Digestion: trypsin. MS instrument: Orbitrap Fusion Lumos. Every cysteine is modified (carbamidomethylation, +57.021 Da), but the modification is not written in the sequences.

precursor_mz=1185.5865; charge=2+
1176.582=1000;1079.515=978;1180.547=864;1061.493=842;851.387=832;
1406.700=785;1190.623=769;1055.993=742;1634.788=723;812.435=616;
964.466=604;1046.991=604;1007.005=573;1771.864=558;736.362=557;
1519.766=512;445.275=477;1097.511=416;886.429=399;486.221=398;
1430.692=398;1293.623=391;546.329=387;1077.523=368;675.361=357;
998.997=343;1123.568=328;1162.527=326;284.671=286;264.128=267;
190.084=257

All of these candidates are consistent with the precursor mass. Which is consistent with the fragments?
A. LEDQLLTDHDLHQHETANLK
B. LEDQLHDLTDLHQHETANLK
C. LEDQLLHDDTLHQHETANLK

The answer is B, LEDQLHDLTDLHQHETANLK.

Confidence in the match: firm, 99%
What each peak is: precursor-H2O++ = 1176.582, b10+ = 1180.547, b7+ = 851.387, y12+ = 1406.700, y10+ = 1190.623, b18++ = 1055.993, y14+ = 1634.788, y7+ = 812.435, b8+ = 964.466, b18-H2O++ = 1046.991, y17++ = 1007.005, y15+ = 1771.864, b6+ = 736.362, y13+ = 1519.766, y4+ = 445.275, y15++ = 886.429, b4+ = 486.221, b12+ = 1430.692, b11+ = 1293.623, y5+ = 546.329, y9+ = 1077.523, y6+ = 675.361, b10-H2O+ = 1162.527